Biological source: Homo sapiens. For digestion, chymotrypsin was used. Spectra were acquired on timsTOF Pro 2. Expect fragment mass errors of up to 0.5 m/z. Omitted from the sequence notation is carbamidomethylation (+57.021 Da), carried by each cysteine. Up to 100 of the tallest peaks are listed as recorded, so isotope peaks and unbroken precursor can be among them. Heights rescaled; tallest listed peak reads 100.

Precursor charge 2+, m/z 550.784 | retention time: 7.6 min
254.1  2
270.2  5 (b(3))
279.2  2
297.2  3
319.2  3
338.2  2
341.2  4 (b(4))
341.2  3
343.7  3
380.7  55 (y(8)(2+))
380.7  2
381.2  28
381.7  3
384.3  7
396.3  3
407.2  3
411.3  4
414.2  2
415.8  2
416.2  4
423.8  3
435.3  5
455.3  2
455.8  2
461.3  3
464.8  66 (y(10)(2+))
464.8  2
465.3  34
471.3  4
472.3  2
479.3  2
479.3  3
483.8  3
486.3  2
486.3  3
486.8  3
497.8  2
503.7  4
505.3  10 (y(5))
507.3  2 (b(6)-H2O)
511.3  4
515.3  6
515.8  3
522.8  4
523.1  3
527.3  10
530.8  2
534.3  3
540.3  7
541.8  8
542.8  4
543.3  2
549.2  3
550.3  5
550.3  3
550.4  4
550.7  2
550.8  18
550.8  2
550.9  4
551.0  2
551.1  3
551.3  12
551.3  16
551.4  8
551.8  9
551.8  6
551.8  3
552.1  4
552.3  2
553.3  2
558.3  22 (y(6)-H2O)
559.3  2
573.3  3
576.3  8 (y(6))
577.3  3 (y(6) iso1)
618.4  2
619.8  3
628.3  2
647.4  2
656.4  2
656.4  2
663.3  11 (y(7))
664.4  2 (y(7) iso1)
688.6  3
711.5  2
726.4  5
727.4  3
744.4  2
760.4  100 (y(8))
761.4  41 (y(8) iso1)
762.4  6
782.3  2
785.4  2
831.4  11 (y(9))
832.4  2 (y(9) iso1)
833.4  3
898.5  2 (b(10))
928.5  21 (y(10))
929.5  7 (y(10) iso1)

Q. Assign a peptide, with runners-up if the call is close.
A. ATPAPSAKSSPS
Certainty: confident, 99%
Alternative assignments: none in contention

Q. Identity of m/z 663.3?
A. The peak at m/z 663.3 is assigned to y(7), which represents the last 7 residues (SAKSSPS), charge 1+.

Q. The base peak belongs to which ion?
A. For m/z 760.4, the assignment is y(8): the last 8 residues (PSAKSSPS), charge 1+.